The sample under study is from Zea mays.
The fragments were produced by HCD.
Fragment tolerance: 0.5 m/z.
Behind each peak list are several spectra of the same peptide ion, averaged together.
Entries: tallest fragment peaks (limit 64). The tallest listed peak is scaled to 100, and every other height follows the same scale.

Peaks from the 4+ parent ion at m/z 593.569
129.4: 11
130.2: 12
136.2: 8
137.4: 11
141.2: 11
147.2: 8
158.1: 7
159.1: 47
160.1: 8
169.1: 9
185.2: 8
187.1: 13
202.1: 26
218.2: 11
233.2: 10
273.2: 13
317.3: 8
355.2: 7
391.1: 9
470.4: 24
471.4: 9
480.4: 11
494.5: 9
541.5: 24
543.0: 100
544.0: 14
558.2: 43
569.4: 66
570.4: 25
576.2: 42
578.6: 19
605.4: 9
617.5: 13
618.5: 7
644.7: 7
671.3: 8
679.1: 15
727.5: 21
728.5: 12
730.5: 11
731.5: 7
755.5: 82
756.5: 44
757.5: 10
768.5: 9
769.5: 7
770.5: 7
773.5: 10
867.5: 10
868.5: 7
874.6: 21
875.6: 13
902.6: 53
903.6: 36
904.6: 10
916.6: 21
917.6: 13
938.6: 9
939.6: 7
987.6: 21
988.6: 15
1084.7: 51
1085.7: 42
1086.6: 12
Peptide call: REIAVWFLSNAPAGEIHYVAK
P(correct): 0.99
Calculated mass: 2370.2485 Da
Share of listed intensity explained: 69%
Order not fixed by the main ion series: R1-A4, S9-N10, G14-E15
Explained peaks: 147.2 [y1 +K]; 218.2 [y2 +A]; 317.3 [y3 +V]; 480.4 [y4 +Y]; 617.5 [y5 +H]; 730.5 [y6 +I]; 916.6 [y8 +GE]; 987.6 [y9 +A]; 494.5 [y9^2+]; 1084.7 [y10 +P]; 543.0 [y10^2+]; 578.6 [y11^2+ +A]; 679.1 [y13^2+ +SN]; 470.4 [b4]; 569.4 [b5 +V]; 755.5 [b6 +W]; 902.6 [b7 +F]; 644.7 [b11^2+]; 130.2 [y1-NH3]; 541.5 [a5]; 727.5 [a6]; 874.6 [a7]; 136.2 [Imm-Y]; 159.1 [Imm-W]; 471.4 [b4 M+1]; 570.4 [b5 M+1]; 618.5 [y5 M+1]; 756.5 [b6 M+1]; 903.6 [b7 M+1]; 917.6 [y8 M+1]; 988.6 [y9 M+1]; 1085.7 [y10 M+1]